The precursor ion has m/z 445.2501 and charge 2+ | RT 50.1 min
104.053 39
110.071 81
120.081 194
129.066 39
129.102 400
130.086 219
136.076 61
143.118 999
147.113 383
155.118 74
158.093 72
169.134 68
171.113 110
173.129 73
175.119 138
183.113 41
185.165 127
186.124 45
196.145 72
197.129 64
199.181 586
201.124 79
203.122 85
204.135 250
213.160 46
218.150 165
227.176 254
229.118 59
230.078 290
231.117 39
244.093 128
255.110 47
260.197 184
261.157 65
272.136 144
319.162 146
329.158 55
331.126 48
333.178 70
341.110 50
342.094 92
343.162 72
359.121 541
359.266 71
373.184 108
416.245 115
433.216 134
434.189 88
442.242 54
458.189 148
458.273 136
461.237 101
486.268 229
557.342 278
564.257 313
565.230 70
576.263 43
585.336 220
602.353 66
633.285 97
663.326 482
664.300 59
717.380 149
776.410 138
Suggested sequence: ILVMSNGR
Probability: 99%
Modified residues: none | Elemental formula: C37H68N12O11S | Calculated monoisotopic mass: 888.4851 Da | Error: +0.6 ppm | Cleavages seen: 5 of 7 | Taxon: Fusobacterium nucleatum | Precursor neutral mass: 888.486 Da
Annotated peaks: 199.181: a(2), 663.326: y(6), 564.257: y(5), 227.176: b(2), 776.410: y(7), 175.119: y(1), 433.216: y(4), 158.093: y(1)-NH3, 329.158: y(3)-NH3, 104.053: imm. M

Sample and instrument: Species of origin: Fusobacterium nucleatum subsp. nucleatum ATCC 23726. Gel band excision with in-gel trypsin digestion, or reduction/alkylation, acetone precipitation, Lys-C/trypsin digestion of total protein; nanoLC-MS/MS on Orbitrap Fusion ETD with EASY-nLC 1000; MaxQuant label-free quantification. Sample conditions: strain: ATCC 23726; material: cells; genome: NZ_CP028109.1. Proteins were subjected to digestion with trypsin. Instrument: Orbitrap Fusion, HCD.